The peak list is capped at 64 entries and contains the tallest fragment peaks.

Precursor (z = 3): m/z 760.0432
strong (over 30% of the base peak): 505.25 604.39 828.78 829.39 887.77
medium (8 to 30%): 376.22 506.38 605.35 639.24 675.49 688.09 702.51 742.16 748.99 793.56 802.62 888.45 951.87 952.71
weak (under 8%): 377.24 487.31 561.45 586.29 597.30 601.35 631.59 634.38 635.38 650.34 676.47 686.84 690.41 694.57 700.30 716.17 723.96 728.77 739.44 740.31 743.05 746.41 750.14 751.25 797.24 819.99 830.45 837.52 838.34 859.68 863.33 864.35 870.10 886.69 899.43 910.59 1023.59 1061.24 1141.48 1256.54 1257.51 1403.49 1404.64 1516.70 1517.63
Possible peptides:
1. FYQAEMEELDFISAVEK[TMT6plex] (secure, 99%)
PTMs: a TMT 6/10/11-plex tag on K17 | Elemental formula: C101[13C]4H157N20[15N]O33S | Monoisotopic mass: 2277.1078 Da | Precursor error: -0.0 ppm | Intensity explained: 57% | Backbone bonds with an ion: 10 of 16 | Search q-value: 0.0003 | Protein match: Serpin B6 (SERPINB6, P35237) | Position in protein: 113-129 | Taxon: Homo sapiens
Peaks accounted for:
376.22  y1
377.24  y1 isotope
487.31  y2-H2O
505.25  y2
506.38  y2 isotope
586.29  y3-H2O
604.39  y3
605.35  y3 isotope
639.24  b5
675.49  y4
676.47  y4 isotope
690.41  y10^2+
702.51  b11^2+
793.56  b13-H2O^2+
802.62  b13^2+
828.78  b14-H2O^2+
887.77  b15^2+
899.43  b7
951.87  b16^2+
1141.48  b9
1256.54  b10
1257.51  b10 isotope
1403.49  b11
1516.70  b12

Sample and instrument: This sample is of Homo sapiens origin. Sample details: strain: SH-SY5Y; material: cell lysate; extract: streptavidin enrichment of probe-labelled proteins. The proteins were cleaved with trypsin. Instrument: Orbitrap Fusion Lumos; fragmentation: CID. Fragment m/z values are accurate only to about 0.5.